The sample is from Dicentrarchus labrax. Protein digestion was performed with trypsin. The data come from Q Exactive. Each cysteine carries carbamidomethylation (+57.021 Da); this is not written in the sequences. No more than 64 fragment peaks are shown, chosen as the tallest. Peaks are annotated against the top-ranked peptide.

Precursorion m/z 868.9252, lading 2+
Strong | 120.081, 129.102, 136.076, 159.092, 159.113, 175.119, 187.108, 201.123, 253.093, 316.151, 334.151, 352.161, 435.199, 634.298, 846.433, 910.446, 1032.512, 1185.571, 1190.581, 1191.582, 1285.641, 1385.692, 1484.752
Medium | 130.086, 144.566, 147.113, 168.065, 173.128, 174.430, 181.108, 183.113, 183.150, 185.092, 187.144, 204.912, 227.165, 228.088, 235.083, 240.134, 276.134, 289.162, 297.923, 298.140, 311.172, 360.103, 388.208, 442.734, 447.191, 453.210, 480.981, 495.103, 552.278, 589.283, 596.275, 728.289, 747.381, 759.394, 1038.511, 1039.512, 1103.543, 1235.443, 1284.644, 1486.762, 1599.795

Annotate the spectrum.
- y1, 175.119
- y5, 634.298
- y6, 747.381
- y7, 910.446
- y8, 1038.511
- y9, 1185.571
- y10, 1284.644
- y11, 1385.692
- y12, 1484.752
- y13, 1599.795
- b2, 253.093
- b3, 352.161
- b4, 453.210
- b5, 552.278
- b9, 1103.543
- b2-H2O, 235.083
- b3-H2O, 334.151
- b4-H2O, 435.199
- int. VT-CO, 173.128
- int. VT-H2O, 183.113
- int. VT, 201.123
- int. FQ, 276.134
- int. DVT-H2O, 298.140
- int. DVT, 316.151
- immonium F, 120.081
- immonium Y, 136.076
- y8 iso1, 1039.512
- y10 iso1, 1285.641

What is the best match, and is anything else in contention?
HDVTVFQYIGELCR
Estimated probability: 99%

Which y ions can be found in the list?
y1, y5, y6, y7, y8, y9, y10, y11, y12 and y13.

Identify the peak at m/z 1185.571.
m/z 1185.571 = y9; the last 9 residues (FQYIGELCR), charge 1+.

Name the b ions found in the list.
b2, b3, b4, b5 and b9.

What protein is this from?
long-chain-fatty-acid--CoA ligase (A0A8P4GJI0), residues 335 to 348; the same sequence is also encoded elsewhere (other genes: 5).